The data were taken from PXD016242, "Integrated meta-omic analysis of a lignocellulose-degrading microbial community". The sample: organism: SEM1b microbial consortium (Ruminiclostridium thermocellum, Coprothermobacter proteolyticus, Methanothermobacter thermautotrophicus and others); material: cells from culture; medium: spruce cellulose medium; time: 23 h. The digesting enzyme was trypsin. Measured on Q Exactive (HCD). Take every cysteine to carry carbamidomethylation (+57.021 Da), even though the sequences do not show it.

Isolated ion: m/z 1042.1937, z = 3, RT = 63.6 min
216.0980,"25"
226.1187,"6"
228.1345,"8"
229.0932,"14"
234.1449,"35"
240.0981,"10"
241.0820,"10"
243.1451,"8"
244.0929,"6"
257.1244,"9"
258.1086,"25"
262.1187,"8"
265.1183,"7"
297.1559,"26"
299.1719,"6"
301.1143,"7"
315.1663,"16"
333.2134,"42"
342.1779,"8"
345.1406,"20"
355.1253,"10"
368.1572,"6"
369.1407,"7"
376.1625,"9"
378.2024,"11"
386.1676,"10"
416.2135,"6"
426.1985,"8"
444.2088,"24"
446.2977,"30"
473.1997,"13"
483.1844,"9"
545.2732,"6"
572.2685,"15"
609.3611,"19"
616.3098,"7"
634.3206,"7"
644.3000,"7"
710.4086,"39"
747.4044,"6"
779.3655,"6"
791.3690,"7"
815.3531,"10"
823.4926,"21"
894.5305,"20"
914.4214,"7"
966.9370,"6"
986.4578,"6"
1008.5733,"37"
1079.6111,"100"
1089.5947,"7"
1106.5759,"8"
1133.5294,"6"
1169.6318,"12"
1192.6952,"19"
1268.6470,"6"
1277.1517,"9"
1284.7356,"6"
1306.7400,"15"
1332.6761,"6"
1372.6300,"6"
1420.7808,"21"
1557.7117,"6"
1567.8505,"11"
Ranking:
1. VSQEQN[Deamidated]GAVNKTDNAFNNIANAITYIVSK | very likely
Chemical formula: C134H214N38O48 | Calculated mass: 3123.5473 Da | Error: +3.8 ppm | Bond coverage: 19 of 28 | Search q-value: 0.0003 | Order taken from the database: V1-Q3, N6-A8, N10-D13, N14-A15, S28-K29
Marked peaks:
mz,ion
234.1449,y2
333.2134,y3
446.2977,y4
609.3611,y5
710.4086,y6
823.4926,y7
894.5305,y8
1008.5733,y9
1079.6111,y10
1192.6952,y11
1306.7400,y12
1420.7808,y13
1567.8505,y14
1277.1517,y24++
315.1663,b3
444.2088,b4
572.2685,b5
815.3531,b8
914.4214,b9
1372.6300,b13
1557.7117,b15
779.3655,b15++
966.9370,b18++
1268.6470,y24-NH3++
1332.6761,y25-NH3++
297.1559,b3-H2O
426.1985,b4-H2O
416.2135,a4
216.0980,internal SQ
228.1345,internal NI
229.0932,internal NN
240.0981,internal QE-H2O
243.1451,internal NK
244.0929,internal QN[Deamidated]
257.1244,internal ANA
258.1086,internal QE
262.1187,internal FN
265.1183,internal TY
299.1719,internal NIA
301.1143,internal QN[Deamidated]G
342.1779,internal NNI
345.1406,internal SQE
368.1572,internal QEQ-H2O
376.1625,internal FNN
378.2024,internal ITY
386.1676,internal QEQ
473.1997,internal SQEQ